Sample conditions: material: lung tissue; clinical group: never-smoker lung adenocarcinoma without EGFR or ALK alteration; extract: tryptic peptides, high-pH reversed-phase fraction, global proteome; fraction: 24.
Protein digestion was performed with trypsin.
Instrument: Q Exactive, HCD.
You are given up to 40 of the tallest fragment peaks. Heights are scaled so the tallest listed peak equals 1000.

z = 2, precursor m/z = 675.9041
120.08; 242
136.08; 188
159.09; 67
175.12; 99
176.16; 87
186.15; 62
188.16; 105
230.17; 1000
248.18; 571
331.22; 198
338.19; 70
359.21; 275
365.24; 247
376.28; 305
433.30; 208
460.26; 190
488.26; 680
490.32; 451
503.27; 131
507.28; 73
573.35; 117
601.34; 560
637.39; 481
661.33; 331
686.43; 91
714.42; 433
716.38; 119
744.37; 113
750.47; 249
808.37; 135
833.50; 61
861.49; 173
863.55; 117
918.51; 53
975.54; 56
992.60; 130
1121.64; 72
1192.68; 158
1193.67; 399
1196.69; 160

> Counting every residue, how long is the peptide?
Residues: 8.

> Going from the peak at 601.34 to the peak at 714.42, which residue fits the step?
The step is 113.08; leucine or isoleucine (L/I) has residue mass 113.08 and matches it.

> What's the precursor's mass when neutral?
1349.794 Da; that is (m/z − 1.00728) times 2.

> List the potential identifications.
(tmt)-EELLFGGK(tmt) (high)

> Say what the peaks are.
y1 376.28 | y2 433.30 | y3 490.32 | y4 637.39 | y5 750.47 | y6 863.55 | y7 992.60 | b1 359.21 | b2 488.26 | b3 601.34 | b4 714.42 | b5 861.49 | b6 918.51 | b7 975.54 | a1 331.22 | a2 460.26 | a3 573.35 | a4 686.43 | a5 833.50 | imm F 120.08 | intact tag 230.17

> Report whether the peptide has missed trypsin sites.
None were missed.

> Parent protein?
Hexokinase-2 (HK2, P52789), residues 316 to 323.